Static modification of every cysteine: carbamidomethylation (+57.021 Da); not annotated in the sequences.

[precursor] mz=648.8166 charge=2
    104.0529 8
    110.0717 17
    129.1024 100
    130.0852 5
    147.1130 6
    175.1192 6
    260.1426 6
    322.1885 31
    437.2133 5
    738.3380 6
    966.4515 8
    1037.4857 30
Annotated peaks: 104.05 [imm. M], 175.12 [y1], 260.14 [b2], 322.19 [y2], 437.21 [y3], 738.34 [y6], 966.45 [y8], 1037.49 [y9]
What it could be:
1. MKAEVVSDDFR	0.99
Modified residues: none; Calculated monoisotopic mass: 1295.6180 Da; Cleavages seen: 6 of 10; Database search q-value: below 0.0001; Stretches of unproven order: M1-K2, E4-V5, V6-D8

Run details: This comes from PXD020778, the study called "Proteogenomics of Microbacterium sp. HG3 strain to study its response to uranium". This one is from Microbacterium sp. Conditions of this sample: strain: HG3. Protein digestion was performed with trypsin. Instrument used: Q Exactive HF.